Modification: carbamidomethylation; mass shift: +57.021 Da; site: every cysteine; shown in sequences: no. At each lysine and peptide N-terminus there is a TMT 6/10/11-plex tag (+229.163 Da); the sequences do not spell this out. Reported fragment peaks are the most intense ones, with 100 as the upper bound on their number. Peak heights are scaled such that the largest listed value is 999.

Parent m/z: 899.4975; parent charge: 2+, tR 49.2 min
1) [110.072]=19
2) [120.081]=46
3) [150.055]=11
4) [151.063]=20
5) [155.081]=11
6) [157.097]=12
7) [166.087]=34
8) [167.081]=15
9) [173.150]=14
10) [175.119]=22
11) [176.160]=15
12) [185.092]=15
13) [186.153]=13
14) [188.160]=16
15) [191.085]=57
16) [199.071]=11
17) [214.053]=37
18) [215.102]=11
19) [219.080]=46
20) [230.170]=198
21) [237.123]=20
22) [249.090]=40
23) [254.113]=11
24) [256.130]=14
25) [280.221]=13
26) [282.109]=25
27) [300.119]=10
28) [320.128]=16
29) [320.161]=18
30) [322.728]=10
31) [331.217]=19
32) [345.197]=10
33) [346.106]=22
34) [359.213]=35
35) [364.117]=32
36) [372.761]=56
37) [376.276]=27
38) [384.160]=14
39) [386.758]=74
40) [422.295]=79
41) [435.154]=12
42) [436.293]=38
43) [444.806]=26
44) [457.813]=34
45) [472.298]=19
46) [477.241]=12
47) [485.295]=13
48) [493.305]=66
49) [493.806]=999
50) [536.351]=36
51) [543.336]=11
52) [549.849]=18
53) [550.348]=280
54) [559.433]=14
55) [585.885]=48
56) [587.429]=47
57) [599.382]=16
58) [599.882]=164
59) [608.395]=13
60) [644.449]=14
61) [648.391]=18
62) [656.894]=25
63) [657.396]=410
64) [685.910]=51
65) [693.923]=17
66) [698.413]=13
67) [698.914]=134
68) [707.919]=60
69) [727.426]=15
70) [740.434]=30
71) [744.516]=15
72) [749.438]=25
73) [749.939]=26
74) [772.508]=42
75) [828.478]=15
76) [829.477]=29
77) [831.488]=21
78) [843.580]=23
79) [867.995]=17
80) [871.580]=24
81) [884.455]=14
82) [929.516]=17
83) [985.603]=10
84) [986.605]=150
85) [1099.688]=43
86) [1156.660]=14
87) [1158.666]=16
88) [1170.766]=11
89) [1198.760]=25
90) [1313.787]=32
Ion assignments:
166.09,y1 +F
237.12,y2 +A
384.16,y3 +M[Oxidation]
587.43,b1 +K
644.45,b2 +G
772.51,b3 +Q
871.58,b4 +V
986.61,b5 +D
1099.69,b6 +L
550.35,b6++
1198.76,b7 +V
599.88,b7++
1313.79,b8 +D
657.40,b8++
707.92,b9++ +T
320.16,y3-CH4SO
648.39,b8-H2O++
698.91,b9-H2O++
559.43,a1
744.52,a3
843.58,a4
1170.77,a7
320.13,TM[Oxidation]A internal
346.11,DTM[Oxidation]-H2O internal
364.12,DTM[Oxidation] internal
435.15,DTM[Oxidation]A internal
120.08,immonium F
230.17,whole tag
Possible sequences:
* KGQVDLVDTM[Oxidation]AF: 99%
Calculated monoisotopic mass: 1796.9748 Da
Explained intensity: 44%
Cleavages seen: 11 of 11
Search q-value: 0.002
Protein: Titin (Ttn, A2ASS6)
Protein positions: 20440-20451
Neutral mass: 1796.980 Da
Specificity: one end was not made by the enzyme
Residues the ladder does not order: none

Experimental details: The sample was obtained from Mus musculus. Sample conditions: strain: C57BL/6 background; material: tibialis anterior muscle; health: mixed: healthy and Duchenne muscular dystrophy models; time: 16 weeks of age; multiplexed genotypes: wild type, mdx, mdx52 (3 mice each); fraction: IEF fraction 31. Protein digestion was performed with trypsin. Note that the data were acquired on Q Exactive with HCD fragmentation.